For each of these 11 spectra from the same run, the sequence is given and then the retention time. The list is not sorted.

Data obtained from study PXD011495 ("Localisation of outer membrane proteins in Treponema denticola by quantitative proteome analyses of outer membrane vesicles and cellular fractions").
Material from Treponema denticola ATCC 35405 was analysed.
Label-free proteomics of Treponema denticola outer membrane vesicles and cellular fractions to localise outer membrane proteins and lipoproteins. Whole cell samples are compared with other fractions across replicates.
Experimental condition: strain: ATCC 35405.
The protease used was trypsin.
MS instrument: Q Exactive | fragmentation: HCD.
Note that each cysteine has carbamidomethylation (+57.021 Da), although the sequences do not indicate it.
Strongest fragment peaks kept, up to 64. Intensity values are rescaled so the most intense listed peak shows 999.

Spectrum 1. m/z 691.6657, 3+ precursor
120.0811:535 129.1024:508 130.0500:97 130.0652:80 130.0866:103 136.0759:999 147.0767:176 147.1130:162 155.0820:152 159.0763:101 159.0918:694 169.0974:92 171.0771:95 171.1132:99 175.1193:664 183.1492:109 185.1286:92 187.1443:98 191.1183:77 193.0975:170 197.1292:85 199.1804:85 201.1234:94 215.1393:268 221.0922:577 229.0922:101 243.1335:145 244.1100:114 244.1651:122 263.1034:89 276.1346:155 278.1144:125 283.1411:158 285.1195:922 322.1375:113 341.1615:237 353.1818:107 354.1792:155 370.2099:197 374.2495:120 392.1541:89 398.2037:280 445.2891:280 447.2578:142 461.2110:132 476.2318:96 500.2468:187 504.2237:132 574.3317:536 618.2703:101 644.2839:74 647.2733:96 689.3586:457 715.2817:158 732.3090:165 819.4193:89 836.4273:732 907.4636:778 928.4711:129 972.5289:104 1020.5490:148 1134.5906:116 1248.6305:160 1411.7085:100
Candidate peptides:
#1 YGTPGWYNNLAFDEAAKR (99%)
Assignments: 175.12 [y1]; 374.25 [y3]; 445.29 [y4]; 574.33 [y5]; 689.36 [y6]; 836.43 [y7]; 907.46 [y8]; 1020.55 [y9]; 1134.59 [y10]; 1248.63 [y11]; 1411.71 [y12]; 221.09 [b2]; 322.14 [b3]; 644.28 [b6-H2O]; 193.10 [a2]; 155.08 [PG internal]; 159.08 [GT internal]; 185.13 [LA internal]; 229.09 [NN internal]; 244.11 [GW internal]; 263.10 [FD internal]; 278.11 [YN internal]; 341.16 [PGW internal]; 392.15 [YNN internal]; 504.22 [PGWY internal]; 618.27 [PGWYN internal]; 732.31 [PGWYNN internal]; 120.08 [immonium F]; 136.08 [immonium Y]; 159.09 [immonium W]
Elution time: 66.5 minutes

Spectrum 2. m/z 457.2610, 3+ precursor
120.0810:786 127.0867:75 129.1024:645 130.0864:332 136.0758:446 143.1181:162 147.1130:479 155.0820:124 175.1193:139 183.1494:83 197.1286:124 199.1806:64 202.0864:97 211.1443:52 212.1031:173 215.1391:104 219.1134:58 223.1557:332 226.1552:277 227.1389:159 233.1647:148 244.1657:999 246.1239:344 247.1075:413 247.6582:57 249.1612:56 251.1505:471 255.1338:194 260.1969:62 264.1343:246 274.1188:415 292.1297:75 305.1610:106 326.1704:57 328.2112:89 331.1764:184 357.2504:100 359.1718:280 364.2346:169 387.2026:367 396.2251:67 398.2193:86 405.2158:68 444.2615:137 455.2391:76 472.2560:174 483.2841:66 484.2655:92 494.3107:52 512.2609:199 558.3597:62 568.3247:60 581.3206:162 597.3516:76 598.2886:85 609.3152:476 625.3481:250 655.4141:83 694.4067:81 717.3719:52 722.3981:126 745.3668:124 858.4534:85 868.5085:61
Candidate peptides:
#1 QYLPGGFIHIPK (99%)
Assignments: 147.11 [y1]; 244.17 [y2]; 357.25 [y3]; 494.31 [y4]; 247.66 [y4 2+]; 868.51 [y8]; 483.28 [y9 2+]; 292.13 [b2]; 405.22 [b3]; 129.10 [y1-H2O]; 130.09 [y1-NH3]; 226.16 [y2-H2O]; 227.14 [y2-NH3]; 274.12 [b2-H2O]; 387.20 [b3-H2O]; 745.37 [b7-H2O]; 858.45 [b8-H2O]; 264.13 [a2]; 127.09 [PG-CO internal]; 155.08 [PG internal]; 183.15 [LP-CO internal]; 211.14 [LP internal]; 212.10 [PGG internal]; 223.16 [IH-CO internal]; 251.15 [IH internal]; 359.17 [PGGF internal]; 364.23 [IHI internal]; 398.22 [FIH internal]; 455.24 [GFIH internal]; 472.26 [PGGFI internal]; 609.32 [PGGFIH internal]; 120.08 [immonium F]; 136.08 [immonium Y]
Elution time: 68.5 minutes

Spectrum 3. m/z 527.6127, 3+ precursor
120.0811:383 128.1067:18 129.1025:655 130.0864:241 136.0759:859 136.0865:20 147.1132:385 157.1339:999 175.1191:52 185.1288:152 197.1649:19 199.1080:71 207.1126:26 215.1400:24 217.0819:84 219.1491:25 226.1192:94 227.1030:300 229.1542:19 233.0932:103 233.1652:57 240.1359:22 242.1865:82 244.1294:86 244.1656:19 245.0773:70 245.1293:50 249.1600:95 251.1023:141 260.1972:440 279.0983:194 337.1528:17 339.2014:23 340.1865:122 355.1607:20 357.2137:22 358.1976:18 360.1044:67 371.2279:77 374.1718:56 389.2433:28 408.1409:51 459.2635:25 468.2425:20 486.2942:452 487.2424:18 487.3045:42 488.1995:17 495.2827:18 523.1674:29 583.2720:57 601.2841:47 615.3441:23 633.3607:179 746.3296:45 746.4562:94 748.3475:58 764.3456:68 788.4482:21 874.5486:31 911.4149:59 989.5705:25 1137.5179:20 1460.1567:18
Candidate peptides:
#1 ALYDEDKLFPELK (99%)
Assignments: 147.11 [y1]; 260.20 [y2]; 389.24 [y3]; 486.29 [y4]; 633.36 [y5]; 746.46 [y6]; 874.55 [y7]; 989.57 [y8]; 495.28 [y8 2+]; 185.13 [b2]; 129.10 [y1-H2O]; 130.09 [y1-NH3]; 242.19 [y2-H2O]; 371.23 [y3-H2O]; 615.34 [y5-H2O]; 157.13 [a2]; 199.11 [PE-CO internal]; 217.08 [DE-CO internal]; 227.10 [PE internal]; 244.13 [DK internal]; 245.08 [DE internal]; 245.13 [FP internal]; 251.10 [YD-CO internal]; 279.10 [YD internal]; 340.19 [PEL internal]; 357.21 [DKL internal]; 360.10 [DED internal]; 374.17 [FPE internal]; 408.14 [YDE internal]; 488.20 [DEDK internal]; 523.17 [YDED internal]; 120.08 [immonium F]; 136.08 [immonium Y]
Elution time: 73.0 minutes

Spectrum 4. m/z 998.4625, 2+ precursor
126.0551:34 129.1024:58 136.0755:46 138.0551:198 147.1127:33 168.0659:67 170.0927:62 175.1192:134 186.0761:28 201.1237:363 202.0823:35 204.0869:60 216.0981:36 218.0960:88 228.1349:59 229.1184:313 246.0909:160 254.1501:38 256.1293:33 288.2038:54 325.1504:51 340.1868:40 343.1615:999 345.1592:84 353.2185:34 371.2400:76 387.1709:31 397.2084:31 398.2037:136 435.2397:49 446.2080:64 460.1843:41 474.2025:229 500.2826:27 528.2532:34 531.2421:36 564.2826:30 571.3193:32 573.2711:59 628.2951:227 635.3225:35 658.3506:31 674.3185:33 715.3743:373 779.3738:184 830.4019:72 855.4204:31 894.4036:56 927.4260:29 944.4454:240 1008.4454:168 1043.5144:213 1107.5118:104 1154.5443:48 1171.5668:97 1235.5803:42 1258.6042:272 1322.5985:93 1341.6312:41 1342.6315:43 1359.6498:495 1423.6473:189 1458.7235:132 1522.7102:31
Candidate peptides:
#1 DINMVTSQVNDGSAEM[Oxidation]LR (99%)
Assignments: 175.12 [y1]; 288.20 [y2]; 435.24 [y3]; 564.28 [y4]; 635.32 [y5]; 779.37 [y7]; 894.40 [y8]; 1008.45 [y9]; 1107.51 [y10]; 1235.58 [y11]; 1322.60 [y12]; 1423.65 [y13]; 1522.71 [y14]; 229.12 [b2]; 343.16 [b3]; 474.20 [b4]; 573.27 [b5]; 674.32 [b6]; 371.24 [y3-CH4SO]; 500.28 [y4-CH4SO]; 571.32 [y5-CH4SO]; 658.35 [y6-CH4SO]; 715.37 [y7-CH4SO]; 830.40 [y8-CH4SO]; 944.45 [y9-CH4SO]; 1043.51 [y10-CH4SO]; 1171.57 [y11-CH4SO]; 1258.60 [y12-CH4SO]; 1359.65 [y13-CH4SO]; 1458.72 [y14-CH4SO]; 325.15 [b3-H2O]; 201.12 [a2]; 446.21 [a4]; 216.10 [SQ internal]; 218.10 [NM-CO internal]; 228.13 [IN internal]; 246.09 [NM internal]; 345.16 [NMV internal]
Elution time: 61.6 minutes

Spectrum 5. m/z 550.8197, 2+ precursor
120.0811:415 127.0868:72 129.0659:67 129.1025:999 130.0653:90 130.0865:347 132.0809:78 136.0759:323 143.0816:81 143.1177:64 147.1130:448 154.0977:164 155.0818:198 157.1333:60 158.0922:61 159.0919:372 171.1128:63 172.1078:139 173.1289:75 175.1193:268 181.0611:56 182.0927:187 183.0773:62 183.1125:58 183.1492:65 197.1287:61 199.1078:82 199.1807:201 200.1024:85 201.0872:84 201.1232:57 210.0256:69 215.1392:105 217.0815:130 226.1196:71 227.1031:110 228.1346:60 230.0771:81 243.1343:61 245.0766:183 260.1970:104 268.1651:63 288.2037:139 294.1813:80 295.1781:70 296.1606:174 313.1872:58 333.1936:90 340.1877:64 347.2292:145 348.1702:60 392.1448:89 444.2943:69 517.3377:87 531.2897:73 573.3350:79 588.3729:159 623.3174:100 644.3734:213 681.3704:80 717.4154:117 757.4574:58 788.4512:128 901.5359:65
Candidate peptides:
#1 QALAEAGLSLK (99%)
Assignments: 147.11 [y1]; 260.20 [y2]; 347.23 [y3]; 517.34 [y5]; 588.37 [y6]; 717.42 [y7]; 788.45 [y8]; 901.54 [y9]; 200.10 [b2]; 313.19 [b3]; 129.10 [y1-H2O]; 130.09 [y1-NH3]; 182.09 [b2-H2O]; 183.08 [b2-NH3]; 295.18 [b3-H2O]; 296.16 [b3-NH3]; 623.32 [b7-H2O]; 172.11 [a2]
Probable co-eluting peptide: AASDIAEGLVR/2 at m/z 551.30, with 143.08 [b2]; 175.12 [y1]; 444.29 [y4]; 573.34 [y5]; 644.37 [y6]; 757.46 [y7]
Elution time: 54.6 minutes

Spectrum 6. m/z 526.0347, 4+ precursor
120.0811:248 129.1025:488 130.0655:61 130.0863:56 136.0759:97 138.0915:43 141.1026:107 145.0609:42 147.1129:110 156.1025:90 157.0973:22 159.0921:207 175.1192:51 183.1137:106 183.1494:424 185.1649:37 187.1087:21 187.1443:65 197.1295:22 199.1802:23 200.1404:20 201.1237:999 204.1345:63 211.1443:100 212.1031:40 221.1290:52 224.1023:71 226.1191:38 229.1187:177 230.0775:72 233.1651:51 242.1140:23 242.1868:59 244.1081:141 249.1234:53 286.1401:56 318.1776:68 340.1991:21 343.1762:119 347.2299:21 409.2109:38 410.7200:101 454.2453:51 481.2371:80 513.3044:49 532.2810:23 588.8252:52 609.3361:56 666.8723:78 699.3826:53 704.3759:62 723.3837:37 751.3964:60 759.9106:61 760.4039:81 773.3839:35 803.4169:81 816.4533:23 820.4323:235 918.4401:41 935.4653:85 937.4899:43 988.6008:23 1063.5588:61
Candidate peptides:
#1 DLGSPIWGVLKDPNKYNGK (99%)
Assignments: 147.11 [y1]; 204.13 [y2]; 318.18 [y3]; 481.24 [y4]; 609.34 [y5]; 723.38 [y6]; 820.43 [y7]; 410.72 [y7 2+]; 935.47 [y8]; 1063.56 [y9]; 532.28 [y9 2+]; 588.83 [y10 2+]; 666.87 [y12 2+]; 759.91 [y13 2+]; 816.45 [y14 2+]; 229.12 [b2]; 286.14 [b3]; 129.10 [y1-H2O]; 130.09 [y1-NH3]; 187.11 [y2-NH3]; 918.44 [y8-NH3]; 751.40 [y13-NH3 2+]; 201.12 [a2]; 145.06 [GS internal]; 157.10 [GV internal]; 183.15 [PI-CO internal]; 211.14 [PI internal]; 212.10 [PN internal]; 224.10 [GSP-H2O internal]; 242.11 [GSP internal]; 242.19 [LK internal]; 244.11 [WG internal]; 340.20 [PNK internal]; 343.18 [WGV internal]; 454.25 [PIWG internal]; 136.08 [immonium Y]; 159.09 [immonium W]
Elution time: 72.3 minutes

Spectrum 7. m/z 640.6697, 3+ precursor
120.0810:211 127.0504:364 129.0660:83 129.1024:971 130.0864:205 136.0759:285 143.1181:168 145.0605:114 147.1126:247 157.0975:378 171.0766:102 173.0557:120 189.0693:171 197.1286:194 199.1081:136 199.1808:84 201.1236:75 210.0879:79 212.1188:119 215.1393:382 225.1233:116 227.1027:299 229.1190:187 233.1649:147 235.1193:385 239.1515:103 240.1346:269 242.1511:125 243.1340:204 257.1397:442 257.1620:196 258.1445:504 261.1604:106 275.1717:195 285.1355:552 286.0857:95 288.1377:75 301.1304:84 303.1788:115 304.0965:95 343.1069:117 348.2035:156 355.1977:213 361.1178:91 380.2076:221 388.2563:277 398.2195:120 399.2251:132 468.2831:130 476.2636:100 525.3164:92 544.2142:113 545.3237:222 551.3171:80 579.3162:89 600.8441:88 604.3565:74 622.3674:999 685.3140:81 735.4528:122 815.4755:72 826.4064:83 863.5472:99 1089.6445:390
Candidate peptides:
#1 GDMGVEIEPEKIPHLQK (99%)
Assignments: 147.11 [y1]; 275.17 [y2]; 388.26 [y3]; 525.32 [y4]; 622.37 [y5]; 735.45 [y6]; 863.55 [y7]; 1089.64 [y9]; 545.32 [y9 2+]; 173.06 [b2]; 304.10 [b3]; 361.12 [b4]; 129.10 [y1-H2O]; 130.09 [y1-NH3]; 257.16 [y2-H2O]; 258.14 [y2-NH3]; 600.84 [y10-H2O 2+]; 286.09 [b3-H2O]; 343.11 [b4-H2O]; 145.06 [a2]; 288.14 [MGV internal]; 348.20 [IPH internal]; 355.20 [PEK internal]; 399.23 [GVEI internal]; 468.28 [PEKI internal]; 476.26 [PHLQ internal]
Elution time: 57.5 minutes

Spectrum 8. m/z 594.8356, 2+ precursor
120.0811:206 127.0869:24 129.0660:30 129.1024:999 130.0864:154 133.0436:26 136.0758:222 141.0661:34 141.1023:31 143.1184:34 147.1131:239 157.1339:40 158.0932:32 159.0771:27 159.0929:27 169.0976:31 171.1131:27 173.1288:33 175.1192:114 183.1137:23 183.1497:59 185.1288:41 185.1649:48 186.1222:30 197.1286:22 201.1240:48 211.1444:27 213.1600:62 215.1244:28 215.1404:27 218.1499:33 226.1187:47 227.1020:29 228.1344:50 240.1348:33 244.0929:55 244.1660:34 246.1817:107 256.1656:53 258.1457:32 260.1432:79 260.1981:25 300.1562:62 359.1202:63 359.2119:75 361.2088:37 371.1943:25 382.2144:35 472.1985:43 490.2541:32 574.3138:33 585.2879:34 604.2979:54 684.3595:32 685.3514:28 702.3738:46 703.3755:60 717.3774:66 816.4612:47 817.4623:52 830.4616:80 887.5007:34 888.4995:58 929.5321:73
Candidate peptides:
#1 MKVILNEDVK (99%)
Assignments: 147.11 [y1]; 246.18 [y2]; 361.21 [y3]; 490.25 [y4]; 604.30 [y5]; 717.38 [y6]; 830.46 [y7]; 929.53 [y8]; 260.14 [b2]; 359.21 [b3]; 129.10 [y1-H2O]; 130.09 [y1-NH3]; 359.12 [NED internal]
Elution time: 44.6 minutes

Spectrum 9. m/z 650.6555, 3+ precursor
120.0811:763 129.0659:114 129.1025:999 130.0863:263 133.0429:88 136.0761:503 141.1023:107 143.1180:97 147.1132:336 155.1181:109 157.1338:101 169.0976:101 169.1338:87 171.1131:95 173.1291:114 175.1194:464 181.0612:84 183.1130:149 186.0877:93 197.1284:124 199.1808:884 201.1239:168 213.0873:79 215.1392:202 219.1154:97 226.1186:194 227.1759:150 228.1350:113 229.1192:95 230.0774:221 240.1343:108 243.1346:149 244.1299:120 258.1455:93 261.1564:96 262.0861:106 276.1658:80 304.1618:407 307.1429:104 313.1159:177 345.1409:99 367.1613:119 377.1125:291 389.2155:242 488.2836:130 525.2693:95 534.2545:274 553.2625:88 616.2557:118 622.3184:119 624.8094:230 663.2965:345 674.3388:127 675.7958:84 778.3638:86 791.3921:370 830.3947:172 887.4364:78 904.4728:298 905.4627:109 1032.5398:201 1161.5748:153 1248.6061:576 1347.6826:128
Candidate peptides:
#1 LIDNM[Oxidation]VSEQLKETEER (99%)
Assignments: 175.12 [y1]; 304.16 [y2]; 534.25 [y4]; 663.30 [y5]; 791.39 [y6]; 904.47 [y7]; 1032.54 [y8]; 1161.57 [y9]; 1248.61 [y10]; 624.81 [y10 2+]; 1347.68 [y11]; 674.34 [y11 2+]; 227.18 [b2]; 887.44 [y7-NH3]; 199.18 [a2]; 345.14 [SEQ internal]; 377.11 [DNM[Oxidation] internal]
Elution time: 59.8 minutes

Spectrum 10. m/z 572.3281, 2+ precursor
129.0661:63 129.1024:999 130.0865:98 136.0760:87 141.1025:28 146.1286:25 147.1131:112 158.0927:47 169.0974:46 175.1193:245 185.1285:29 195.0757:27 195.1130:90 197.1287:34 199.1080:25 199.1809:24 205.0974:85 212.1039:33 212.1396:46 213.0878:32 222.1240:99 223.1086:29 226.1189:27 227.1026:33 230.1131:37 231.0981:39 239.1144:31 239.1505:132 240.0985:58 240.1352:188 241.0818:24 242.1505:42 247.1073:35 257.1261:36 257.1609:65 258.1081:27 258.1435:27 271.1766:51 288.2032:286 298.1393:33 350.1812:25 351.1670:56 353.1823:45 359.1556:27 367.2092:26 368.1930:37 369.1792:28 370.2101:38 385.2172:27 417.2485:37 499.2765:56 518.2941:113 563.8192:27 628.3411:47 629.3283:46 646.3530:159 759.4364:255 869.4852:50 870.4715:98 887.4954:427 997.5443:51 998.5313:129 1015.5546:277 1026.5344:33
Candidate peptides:
#1 KQQLQTEIR (99%)
Assignments: 175.12 [y1]; 288.20 [y2]; 417.25 [y3]; 518.29 [y4]; 646.35 [y5]; 759.44 [y6]; 887.50 [y7]; 1015.55 [y8]; 257.16 [b2]; 385.22 [b3]; 158.09 [y1-NH3]; 271.18 [y2-NH3]; 628.34 [y5-H2O]; 629.33 [y5-NH3]; 869.49 [y7-H2O]; 870.47 [y7-NH3]; 997.54 [y8-H2O]; 998.53 [y8-NH3]; 499.28 [y8-H2O 2+]; 239.15 [b2-H2O]; 240.14 [b2-NH3]; 367.21 [b3-H2O]; 368.19 [b3-NH3]; 563.82 [precursor-NH3 2+]; 212.10 [QT-H2O internal]; 213.09 [TE-H2O internal]; 230.11 [QT internal]; 231.10 [TE internal]; 242.15 [QL internal]; 257.13 [QQ internal]; 359.16 [QTE internal]; 370.21 [QQL internal]
Elution time: 27.0 minutes

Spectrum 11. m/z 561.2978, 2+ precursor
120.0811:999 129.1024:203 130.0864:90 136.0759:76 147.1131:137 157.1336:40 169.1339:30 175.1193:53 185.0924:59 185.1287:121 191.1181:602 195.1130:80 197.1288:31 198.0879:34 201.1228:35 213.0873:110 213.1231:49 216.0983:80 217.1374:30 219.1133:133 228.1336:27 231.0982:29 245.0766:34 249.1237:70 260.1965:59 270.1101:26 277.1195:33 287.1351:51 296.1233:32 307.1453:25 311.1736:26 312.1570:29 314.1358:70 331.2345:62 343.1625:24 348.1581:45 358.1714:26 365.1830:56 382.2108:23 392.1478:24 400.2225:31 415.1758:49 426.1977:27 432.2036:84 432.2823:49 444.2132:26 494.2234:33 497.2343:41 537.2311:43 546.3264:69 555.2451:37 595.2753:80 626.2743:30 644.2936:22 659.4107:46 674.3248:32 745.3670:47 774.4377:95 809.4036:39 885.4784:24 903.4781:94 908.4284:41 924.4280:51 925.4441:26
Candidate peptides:
#1 AFEDINTAIK (99%)
Assignments: 147.11 [y1]; 260.20 [y2]; 331.23 [y3]; 432.28 [y4]; 546.33 [y5]; 659.41 [y6]; 774.44 [y7]; 903.48 [y8]; 219.11 [b2]; 348.16 [b3]; 129.10 [y1-H2O]; 130.09 [y1-NH3]; 191.12 [a2]; 157.13 [AI-CO internal]; 185.13 [AI internal]; 198.09 [NT-H2O internal]; 216.10 [NT internal]; 228.13 [IN internal]; 245.08 [ED internal]; 249.12 [FE-CO internal]; 277.12 [FE internal]; 287.14 [NTA internal]; 343.16 [DIN internal]; 392.15 [FED internal]; 400.22 [INTA internal]; 444.21 [DINT internal]; 120.08 [immonium F]
Elution time: 53.5 minutes